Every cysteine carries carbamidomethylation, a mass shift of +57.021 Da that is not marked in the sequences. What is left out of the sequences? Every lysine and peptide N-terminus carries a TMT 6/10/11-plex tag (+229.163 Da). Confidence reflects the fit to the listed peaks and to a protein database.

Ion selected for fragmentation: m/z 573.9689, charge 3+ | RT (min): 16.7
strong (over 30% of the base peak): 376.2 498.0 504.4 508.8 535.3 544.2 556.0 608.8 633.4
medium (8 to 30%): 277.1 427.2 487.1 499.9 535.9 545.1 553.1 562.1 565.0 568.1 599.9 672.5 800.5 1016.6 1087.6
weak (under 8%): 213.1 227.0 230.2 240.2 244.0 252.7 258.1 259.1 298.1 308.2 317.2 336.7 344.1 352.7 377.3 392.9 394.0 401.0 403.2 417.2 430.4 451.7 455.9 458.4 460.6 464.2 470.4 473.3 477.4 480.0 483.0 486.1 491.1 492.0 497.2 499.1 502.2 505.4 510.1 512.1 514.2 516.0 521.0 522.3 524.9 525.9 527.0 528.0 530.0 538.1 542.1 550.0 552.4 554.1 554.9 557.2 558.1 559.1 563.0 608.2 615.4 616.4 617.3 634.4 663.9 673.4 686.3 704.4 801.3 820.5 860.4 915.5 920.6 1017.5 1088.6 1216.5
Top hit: NDNVQDTAEQK - very strong
Calculated monoisotopic mass: 1718.8841 Da; Precursor mass error: +0.5 ppm; From protein: Tumor necrosis factor receptor superfamily member 6 (FAS, P25445); Protein positions: 264-274; Species: Homo sapiens
Peaks accounted for: 376.2 y1, 504.4 y2, 633.4 y3, 704.4 y4, 920.6 y6, 524.9 y7 2+, 672.5 b4, 800.5 b5, 915.5 b6, 1016.6 b7, 508.8 b7 2+, 1087.6 b8, 544.2 b8 2+, 1216.5 b9, 608.8 b9 2+, 615.4 y3-H2O, 616.4 y3-NH3, 499.9 b7-H2O 2+, 535.3 b8-H2O 2+, 599.9 b9-H2O 2+, 568.1 precursor-H2O 3+, 377.3 y1 M+1, 505.4 y2 M+1, 617.3 y3-NH3 M+1, 634.4 y3 M+1, 673.4 b4 M+1, 801.3 b5 M+1, 1017.5 b7 M+1, 1088.6 b8 M+1

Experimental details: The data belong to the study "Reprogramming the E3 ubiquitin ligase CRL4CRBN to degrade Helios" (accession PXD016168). Source organism: Homo sapiens. Conditions of this sample: run type: fraction series; strain: Jurkat; material: cells; health: T-cell acute lymphoblastic leukemia cell line; time: 4 hours; tmt channels: vehicle (DMSO) x3, ALV1 1 µM, ALV2 1 µM; fraction: 9. Peptides were produced with trypsin as the protease. Acquisition: CID on Orbitrap Fusion Lumos. Low-resolution MS/MS; allow 0.5 m/z on fragment masses.